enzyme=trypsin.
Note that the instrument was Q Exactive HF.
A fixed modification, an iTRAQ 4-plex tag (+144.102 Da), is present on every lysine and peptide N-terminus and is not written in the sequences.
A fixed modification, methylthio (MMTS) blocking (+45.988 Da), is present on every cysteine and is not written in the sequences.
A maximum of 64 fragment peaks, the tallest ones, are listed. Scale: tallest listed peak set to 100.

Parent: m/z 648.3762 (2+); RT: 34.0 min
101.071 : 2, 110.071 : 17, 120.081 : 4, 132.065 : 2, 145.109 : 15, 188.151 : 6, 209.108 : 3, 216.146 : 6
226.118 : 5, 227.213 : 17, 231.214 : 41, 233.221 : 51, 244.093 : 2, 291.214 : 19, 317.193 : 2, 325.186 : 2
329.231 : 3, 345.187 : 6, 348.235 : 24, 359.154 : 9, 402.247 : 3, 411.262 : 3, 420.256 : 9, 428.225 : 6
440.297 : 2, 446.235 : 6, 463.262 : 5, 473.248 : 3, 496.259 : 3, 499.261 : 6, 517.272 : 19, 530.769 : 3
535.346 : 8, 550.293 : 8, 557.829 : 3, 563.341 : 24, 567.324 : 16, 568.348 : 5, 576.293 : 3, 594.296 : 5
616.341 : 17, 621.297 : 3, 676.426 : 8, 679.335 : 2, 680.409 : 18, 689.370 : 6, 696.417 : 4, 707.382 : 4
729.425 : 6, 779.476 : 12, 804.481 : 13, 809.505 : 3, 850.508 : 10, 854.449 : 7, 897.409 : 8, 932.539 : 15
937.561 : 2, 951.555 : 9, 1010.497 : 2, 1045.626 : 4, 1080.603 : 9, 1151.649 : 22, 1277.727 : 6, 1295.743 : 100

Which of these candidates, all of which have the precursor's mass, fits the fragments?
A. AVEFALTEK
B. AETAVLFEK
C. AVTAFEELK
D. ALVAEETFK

Option B.

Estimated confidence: almost certain, 99%
Labelled peaks: 1295.743 (precursor); 291.214 (y1); 517.272 (b4); 680.409 (y4); 616.341 (b5); 567.324 (y3); 145.109 (whole tag); 779.476 (y5); 850.508 (y6); 951.555 (y7); 1080.603 (y8); 420.256 (y2); 550.293 (y3-NH3); 446.235 (b3); 428.225 (b3-H2O); 216.146 (b1); 188.151 (a1); 499.261 (b4-H2O); 729.425 (b6); 345.187 (b2); 120.081 (immonium F); 402.247 (y2-H2O); 317.193 (a2)